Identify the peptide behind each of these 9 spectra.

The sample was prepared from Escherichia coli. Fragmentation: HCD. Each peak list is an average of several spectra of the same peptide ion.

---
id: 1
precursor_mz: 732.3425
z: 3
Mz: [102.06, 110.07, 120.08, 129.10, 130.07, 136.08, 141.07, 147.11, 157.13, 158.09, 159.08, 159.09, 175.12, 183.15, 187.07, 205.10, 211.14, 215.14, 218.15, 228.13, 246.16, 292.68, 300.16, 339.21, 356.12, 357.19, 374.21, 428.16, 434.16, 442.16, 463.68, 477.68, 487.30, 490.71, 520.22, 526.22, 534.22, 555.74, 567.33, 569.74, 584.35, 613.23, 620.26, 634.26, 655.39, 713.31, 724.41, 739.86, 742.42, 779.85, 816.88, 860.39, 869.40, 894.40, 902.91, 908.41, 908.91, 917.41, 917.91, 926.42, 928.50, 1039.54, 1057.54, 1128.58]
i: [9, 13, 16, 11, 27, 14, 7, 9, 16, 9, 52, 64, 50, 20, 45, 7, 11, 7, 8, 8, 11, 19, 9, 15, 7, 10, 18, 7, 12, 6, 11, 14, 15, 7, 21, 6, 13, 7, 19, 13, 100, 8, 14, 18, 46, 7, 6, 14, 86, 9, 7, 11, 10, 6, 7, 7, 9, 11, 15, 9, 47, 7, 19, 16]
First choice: DALNSGDTAALAEWSAPIQAR + a potassium ion in place of a proton (+37.956 Da) (site open) (near certain, 99%)
Source protein: 5-methyltetrahydropteroyltriglutamate--homocysteine methyltransferase (metE, P25665) | Protein's organism: Escherichia coli
Fragment annotation: [(102.06, "E immonium"), (158.09, "y1-NH3"), (159.08, "a2"), (159.09, "W immonium"), (175.12, "y1"), (183.15, "internal PI-CO"), (187.07, "b2"), (211.14, "internal PI"), (228.13, "internal LN"), (246.16, "y2"), (292.68, "y5++"), (300.16, "b3"), (339.21, "internal PIQ"), (357.19, "y3-NH3"), (374.21, "y3"), (487.30, "y4"), (567.33, "y5-NH3"), (584.35, "y5"), (655.39, "y6"), (724.41, "y7-H2O"), (742.42, "y7"), (928.50, "y8"), (1039.54, "y9-H2O"), (1057.54, "y9"), (1128.58, "y10")]

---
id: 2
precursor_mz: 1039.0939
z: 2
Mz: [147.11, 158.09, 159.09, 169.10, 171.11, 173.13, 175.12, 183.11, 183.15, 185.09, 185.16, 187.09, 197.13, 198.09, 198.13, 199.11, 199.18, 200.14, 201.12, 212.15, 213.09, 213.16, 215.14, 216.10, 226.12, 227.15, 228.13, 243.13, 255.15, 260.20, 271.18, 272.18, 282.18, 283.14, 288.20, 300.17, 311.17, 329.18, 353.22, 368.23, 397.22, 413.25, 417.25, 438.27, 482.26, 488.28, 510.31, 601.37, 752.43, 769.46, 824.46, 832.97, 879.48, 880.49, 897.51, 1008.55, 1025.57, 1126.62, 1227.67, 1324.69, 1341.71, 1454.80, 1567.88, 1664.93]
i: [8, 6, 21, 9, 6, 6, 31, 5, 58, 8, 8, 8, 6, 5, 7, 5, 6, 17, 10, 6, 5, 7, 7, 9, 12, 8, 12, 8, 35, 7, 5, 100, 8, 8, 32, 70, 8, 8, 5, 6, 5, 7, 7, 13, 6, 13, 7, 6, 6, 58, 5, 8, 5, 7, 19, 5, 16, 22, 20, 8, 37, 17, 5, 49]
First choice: WLIPLLNTTQQPALAELR (near certain, 99%)
Elemental formula: C96H157N25O26 | Monoisotopic mass: 2076.1732 Da | Matched intensity: 76%
Fragment annotation: [(158.09, "y1-NH3"), (159.09, "W immonium"), (169.10, "internal PA"), (175.12, "y1"), (198.09, "internal NT-H2O"), (198.13, "internal QP-CO"), (200.14, "internal LN-CO"), (215.14, "internal EL-CO"), (216.10, "internal NT"), (226.12, "internal QP"), (228.13, "internal LN"), (243.13, "internal EL"), (271.18, "y2-NH3"), (272.18, "a2"), (282.18, "internal PAL"), (288.20, "y2"), (300.17, "b2"), (311.17, "internal LNT-H2O"), (329.18, "internal LNT"), (353.22, "internal PALA"), (413.25, "b3"), (417.25, "y3"), (438.27, "internal PLLN"), (482.26, "internal PALAE"), (488.28, "y4"), (510.31, "b4"), (601.37, "y5"), (752.43, "y7-NH3"), (769.46, "y7"), (824.46, "y15-NH3++"), (832.97, "y15++"), (880.49, "y8-NH3"), (897.51, "y8"), (1008.55, "y9-NH3"), (1025.57, "y9"), (1126.62, "y10"), (1227.67, "y11"), (1324.69, "y12-NH3"), (1341.71, "y12"), (1454.80, "y13"), (1567.88, "y14"), (1664.93, "y15")]

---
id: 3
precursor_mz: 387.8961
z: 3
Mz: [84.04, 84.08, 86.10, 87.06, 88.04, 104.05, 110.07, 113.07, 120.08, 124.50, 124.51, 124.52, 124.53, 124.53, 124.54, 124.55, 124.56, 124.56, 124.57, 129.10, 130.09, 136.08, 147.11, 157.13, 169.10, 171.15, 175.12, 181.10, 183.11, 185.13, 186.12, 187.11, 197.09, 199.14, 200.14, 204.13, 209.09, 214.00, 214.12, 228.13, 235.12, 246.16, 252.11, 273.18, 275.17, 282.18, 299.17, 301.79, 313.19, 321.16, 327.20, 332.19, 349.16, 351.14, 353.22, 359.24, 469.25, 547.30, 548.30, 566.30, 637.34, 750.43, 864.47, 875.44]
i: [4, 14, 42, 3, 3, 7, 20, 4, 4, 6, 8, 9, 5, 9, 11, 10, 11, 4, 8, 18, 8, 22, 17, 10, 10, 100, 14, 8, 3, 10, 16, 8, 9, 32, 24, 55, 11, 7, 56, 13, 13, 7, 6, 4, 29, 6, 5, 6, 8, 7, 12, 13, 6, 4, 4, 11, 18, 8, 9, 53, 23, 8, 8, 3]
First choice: VVVNIAPHNAK (near certain, 99%)
Elemental formula: C52H88N16O14 | Monoisotopic mass: 1160.6666 Da | Matched intensity: 48% | Source protein: tRNA hydroxylation protein P (trhP, P76403) | Protein's organism: Escherichia coli
Fragment annotation: [(84.08, "K-NH3 immonium"), (86.10, "L/I immonium"), (87.06, "N immonium"), (110.07, "H immonium"), (129.10, "y1-H2O"), (130.09, "y1-NH3"), (147.11, "y1"), (171.15, "a2"), (199.14, "b2"), (200.14, "y2-H2O"), (282.18, "internal IAP"), (299.17, "internal NIA"), (313.19, "internal VVN"), (327.20, "internal VNI"), (332.19, "y3"), (349.16, "internal PHN"), (469.25, "y4"), (566.30, "y5"), (637.34, "y6"), (750.43, "y7"), (864.47, "y8")]

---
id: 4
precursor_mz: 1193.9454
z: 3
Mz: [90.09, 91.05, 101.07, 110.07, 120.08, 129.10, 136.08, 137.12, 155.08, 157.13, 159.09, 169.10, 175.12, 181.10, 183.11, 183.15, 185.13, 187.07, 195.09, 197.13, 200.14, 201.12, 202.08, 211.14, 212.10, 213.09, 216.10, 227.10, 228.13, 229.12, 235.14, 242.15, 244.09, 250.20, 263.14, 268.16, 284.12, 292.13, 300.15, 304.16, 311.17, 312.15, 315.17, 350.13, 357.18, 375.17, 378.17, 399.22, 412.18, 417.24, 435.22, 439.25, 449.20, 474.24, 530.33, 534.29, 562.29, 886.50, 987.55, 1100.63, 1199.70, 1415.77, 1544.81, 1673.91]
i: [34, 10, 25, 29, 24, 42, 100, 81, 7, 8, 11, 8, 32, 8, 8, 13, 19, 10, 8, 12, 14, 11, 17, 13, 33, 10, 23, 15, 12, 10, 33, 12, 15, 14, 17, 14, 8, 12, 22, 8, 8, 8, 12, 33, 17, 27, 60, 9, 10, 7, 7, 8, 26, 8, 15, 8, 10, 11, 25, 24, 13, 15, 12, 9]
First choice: VYDALYQTITHGAPN[+0.9840]YVKESEVLTNLEILER (very likely, 85%) or VYDALYQ[+0.9840]TITHGAPNYVKESEVLTNLEILER (long shot, 5%)
Elemental formula: C161H251N39O53 | Monoisotopic mass: 3578.8144 Da | Matched intensity: 46% | Source protein: Uncharacterized oxidoreductase YhhX (yhhX, P46853) | Protein's organism: Escherichia coli
Fragment annotation for the leading candidate: [(101.07, "Q immonium"), (110.07, "H immonium"), (136.08, "Y immonium"), (175.12, "y1"), (235.14, "a2"), (263.14, "b2"), (284.12, "internal APN[+0.9840]"), (300.15, "internal DAL"), (304.16, "y2"), (350.13, "internal YDA"), (357.18, "internal NLE"), (378.17, "b3"), (417.24, "y3"), (449.20, "b4"), (530.33, "y4"), (534.29, "a5"), (562.29, "b5"), (886.50, "y7"), (987.55, "y8"), (1100.63, "y9"), (1199.70, "y10"), (1415.77, "y12"), (1544.81, "y13")]

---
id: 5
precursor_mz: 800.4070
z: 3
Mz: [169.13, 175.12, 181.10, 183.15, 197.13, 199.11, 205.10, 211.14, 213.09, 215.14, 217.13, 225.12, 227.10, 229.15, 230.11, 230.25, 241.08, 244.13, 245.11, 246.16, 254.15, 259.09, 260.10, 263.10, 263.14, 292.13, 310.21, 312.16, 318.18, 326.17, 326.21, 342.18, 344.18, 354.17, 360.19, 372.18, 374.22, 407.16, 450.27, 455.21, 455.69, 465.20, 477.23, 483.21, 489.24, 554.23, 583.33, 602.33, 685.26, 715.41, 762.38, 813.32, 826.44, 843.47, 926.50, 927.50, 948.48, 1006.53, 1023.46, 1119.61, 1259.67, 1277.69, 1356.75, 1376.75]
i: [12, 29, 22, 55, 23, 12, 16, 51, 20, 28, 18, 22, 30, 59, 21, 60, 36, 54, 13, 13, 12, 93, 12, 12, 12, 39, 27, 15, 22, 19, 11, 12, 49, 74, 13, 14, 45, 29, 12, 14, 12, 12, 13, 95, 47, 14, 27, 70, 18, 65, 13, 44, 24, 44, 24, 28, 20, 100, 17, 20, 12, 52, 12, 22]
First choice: YQDFMQPLVGTLYQLIDQAR (near certain, 99%)
Elemental formula: C109H167N27O32S | Monoisotopic mass: 2398.1991 Da | Matched intensity: 38%
Fragment annotation: [(175.12, "y1"), (246.16, "y2"), (292.13, "b2"), (310.21, "internal PLV"), (374.22, "y3"), (407.16, "b3"), (489.24, "y4"), (554.23, "b4"), (602.33, "y5"), (685.26, "b5"), (715.41, "y6"), (813.32, "b6"), (826.44, "y7-NH3"), (843.47, "y7"), (1006.53, "y8"), (1023.46, "b8"), (1119.61, "y9"), (1259.67, "y11-H2O"), (1277.69, "y11"), (1376.75, "y12")]

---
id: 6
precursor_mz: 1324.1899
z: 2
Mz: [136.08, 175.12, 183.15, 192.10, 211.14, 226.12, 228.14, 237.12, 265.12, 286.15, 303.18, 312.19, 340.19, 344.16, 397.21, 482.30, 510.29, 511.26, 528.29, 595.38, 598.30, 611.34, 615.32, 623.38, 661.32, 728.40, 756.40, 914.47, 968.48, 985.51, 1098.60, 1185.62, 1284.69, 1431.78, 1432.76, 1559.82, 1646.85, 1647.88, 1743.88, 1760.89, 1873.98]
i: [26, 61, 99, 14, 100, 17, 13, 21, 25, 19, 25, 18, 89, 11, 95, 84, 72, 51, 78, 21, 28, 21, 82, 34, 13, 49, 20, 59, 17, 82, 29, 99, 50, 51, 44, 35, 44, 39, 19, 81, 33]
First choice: YTPLEGLINSQFVSIAGEISPQQR (near certain, 99%)
Elemental formula: C118H187N31O38 | Monoisotopic mass: 2646.3653 Da | Matched intensity: 87% | Source protein: Iron-sulfur cluster assembly protein SufD (sufD, P77689) | Protein's organism: Escherichia coli
Fragment annotation: [(136.08, "Y immonium"), (175.12, "y1"), (183.15, "internal PL-CO"), (211.14, "internal PL"), (226.12, "internal PQ"), (228.14, "internal IN"), (237.12, "a2"), (265.12, "b2"), (286.15, "y2-NH3"), (303.18, "y2"), (312.19, "internal TPL"), (340.19, "internal PLE"), (344.16, "b3-H2O"), (397.21, "internal PLEG"), (510.29, "internal PLEGL"), (511.26, "y4-NH3"), (528.29, "y4"), (598.30, "y5-NH3"), (615.32, "y5"), (623.38, "internal PLEGLI"), (661.32, "b6"), (728.40, "y6"), (756.40, "b7-H2O"), (914.47, "y8"), (968.48, "y9-NH3"), (985.51, "y9"), (1098.60, "y10"), (1185.62, "y11"), (1284.69, "y12"), (1559.82, "y14"), (1646.85, "y15"), (1647.88, "y15 isotope"), (1743.88, "y16-NH3"), (1760.89, "y16"), (1873.98, "y17")]

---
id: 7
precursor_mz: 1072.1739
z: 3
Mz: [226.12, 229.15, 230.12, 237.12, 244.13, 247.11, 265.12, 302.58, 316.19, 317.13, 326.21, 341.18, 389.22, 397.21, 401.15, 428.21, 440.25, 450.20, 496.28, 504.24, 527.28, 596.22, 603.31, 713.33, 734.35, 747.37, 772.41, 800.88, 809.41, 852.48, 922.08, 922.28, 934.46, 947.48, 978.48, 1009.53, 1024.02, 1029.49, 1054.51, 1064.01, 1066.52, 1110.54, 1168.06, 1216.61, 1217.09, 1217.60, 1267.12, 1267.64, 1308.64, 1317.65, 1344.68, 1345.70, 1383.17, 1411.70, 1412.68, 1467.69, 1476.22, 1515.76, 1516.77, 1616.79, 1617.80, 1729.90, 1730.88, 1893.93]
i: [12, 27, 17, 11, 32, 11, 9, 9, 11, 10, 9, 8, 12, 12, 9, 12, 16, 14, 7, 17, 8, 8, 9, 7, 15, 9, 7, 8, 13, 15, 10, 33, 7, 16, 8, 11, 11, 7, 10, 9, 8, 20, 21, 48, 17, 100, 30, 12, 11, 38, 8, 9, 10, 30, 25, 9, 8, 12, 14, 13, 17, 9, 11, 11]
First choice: YTQGMTVVDYYYLTGN[+0.9840]KPNATVMVDVDR (very likely, 90%) or YTQGMTVVDYYYLTGNKPN[+0.9840]ATVMVDVDR (long shot, 10%)
Elemental formula: C142H216N34O47S2 | Monoisotopic mass: 3213.4999 Da | Matched intensity: 62% | Source protein: Pyrimidine-specific ribonucleoside hydrolase RihA (rihA, P41409) | Protein's organism: Escherichia coli
Fragment annotation for the leading candidate: [(230.12, "internal TQ"), (237.12, "a2"), (244.13, "internal N[+0.9840]K"), (247.11, "b2-H2O"), (265.12, "b2"), (317.13, "internal QGM"), (341.18, "internal N[+0.9840]KP"), (389.22, "y3"), (450.20, "b4"), (504.24, "y4"), (603.31, "y5"), (734.35, "y6"), (800.88, "y15-NH3++"), (809.41, "y15++"), (934.46, "y8"), (947.48, "y17++"), (1066.52, "prec-NH3+++"), (1110.54, "y19++"), (1168.06, "y20++"), (1216.61, "y11"), (1217.60, "y21++"), (1267.12, "y22++"), (1267.64, "y22++ isotope"), (1308.64, "y23-H2O++"), (1317.65, "y23++"), (1344.68, "y12"), (1345.70, "y12 isotope"), (1383.17, "y24++"), (1411.70, "y25++"), (1516.77, "y14"), (1617.80, "y15"), (1730.88, "y16"), (1893.93, "y17")]

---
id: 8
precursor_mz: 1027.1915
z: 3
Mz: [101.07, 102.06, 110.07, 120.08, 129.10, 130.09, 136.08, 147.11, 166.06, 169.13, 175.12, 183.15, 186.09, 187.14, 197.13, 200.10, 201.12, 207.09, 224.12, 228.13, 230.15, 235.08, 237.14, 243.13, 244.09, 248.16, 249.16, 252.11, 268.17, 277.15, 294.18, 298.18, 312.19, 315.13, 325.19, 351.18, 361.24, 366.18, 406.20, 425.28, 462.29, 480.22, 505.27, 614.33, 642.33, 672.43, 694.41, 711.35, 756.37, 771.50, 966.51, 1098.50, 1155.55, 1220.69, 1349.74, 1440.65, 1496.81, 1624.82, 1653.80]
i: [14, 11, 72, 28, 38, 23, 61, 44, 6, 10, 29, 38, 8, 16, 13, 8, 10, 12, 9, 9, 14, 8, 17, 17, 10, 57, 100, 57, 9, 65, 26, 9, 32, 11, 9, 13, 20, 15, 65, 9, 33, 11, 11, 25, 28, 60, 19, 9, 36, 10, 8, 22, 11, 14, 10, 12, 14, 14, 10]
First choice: YIEVHNPLSTTEAQFEGQEIVPITLTK with a sodium ion in place of a proton (+21.982 Da) (unlocalised) (near certain, 99%)
Source protein: Probable L,D-transpeptidase YbiS (ybiS, P0AAX8) | Protein's organism: Escherichia coli
Fragment annotation: [(101.07, "Q immonium"), (102.06, "E immonium"), (110.07, "H immonium"), (120.08, "F immonium"), (129.10, "y1-H2O"), (130.09, "y1-NH3"), (136.08, "Y immonium"), (147.11, "y1"), (169.13, "internal VP-CO"), (186.09, "internal GQ"), (197.13, "internal VP"), (200.10, "internal AQ"), (201.12, "internal LS"), (224.12, "internal HN-CO"), (230.15, "y2-H2O"), (237.14, "internal VH"), (243.13, "internal IE"), (248.16, "y2"), (249.16, "a2"), (252.11, "internal HN"), (277.15, "b2"), (294.18, "internal PIT-H2O"), (298.18, "internal PLS"), (312.19, "internal PIT"), (315.13, "internal EGQ"), (325.19, "internal NPL"), (351.18, "internal VHN"), (361.24, "y3"), (366.18, "internal EVH"), (406.20, "b3"), (425.28, "internal PITL"), (462.29, "y4"), (480.22, "internal EVHN"), (505.27, "b4"), (614.33, "a5"), (642.33, "b5"), (672.43, "y6"), (756.37, "b6"), (771.50, "y7"), (966.51, "b8"), (1098.50, "b19++"), (1220.69, "y11"), (1349.74, "y12"), (1496.81, "y13")]

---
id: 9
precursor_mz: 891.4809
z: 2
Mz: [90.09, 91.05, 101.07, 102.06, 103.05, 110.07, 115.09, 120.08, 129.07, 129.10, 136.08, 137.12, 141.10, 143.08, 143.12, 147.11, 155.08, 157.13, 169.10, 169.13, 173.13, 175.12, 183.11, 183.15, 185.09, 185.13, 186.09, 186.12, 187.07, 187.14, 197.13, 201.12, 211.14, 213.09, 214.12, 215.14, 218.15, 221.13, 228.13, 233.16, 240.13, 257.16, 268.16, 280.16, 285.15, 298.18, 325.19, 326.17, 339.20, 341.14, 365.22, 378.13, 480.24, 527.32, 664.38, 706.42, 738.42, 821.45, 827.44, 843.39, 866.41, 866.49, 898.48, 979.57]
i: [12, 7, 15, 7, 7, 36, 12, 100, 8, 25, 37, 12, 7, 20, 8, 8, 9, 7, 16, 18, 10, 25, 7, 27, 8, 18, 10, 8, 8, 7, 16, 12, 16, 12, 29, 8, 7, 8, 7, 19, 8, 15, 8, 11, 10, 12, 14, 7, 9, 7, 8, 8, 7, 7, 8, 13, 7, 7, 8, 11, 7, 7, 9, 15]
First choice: YTDPLNVLQAELLHR (very likely, 90%)
Elemental formula: C80H128N22O24 | Monoisotopic mass: 1780.9472 Da | Matched intensity: 19% | Source protein: Phosphoenolpyruvate carboxylase (ppc, P00864) | Protein's organism: Escherichia coli
Fragment annotation: [(101.07, "Q immonium"), (102.06, "E immonium"), (110.07, "H immonium"), (136.08, "Y immonium"), (175.12, "y1"), (738.42, "y6"), (866.49, "y7"), (898.48, "b8-H2O"), (979.57, "y8")]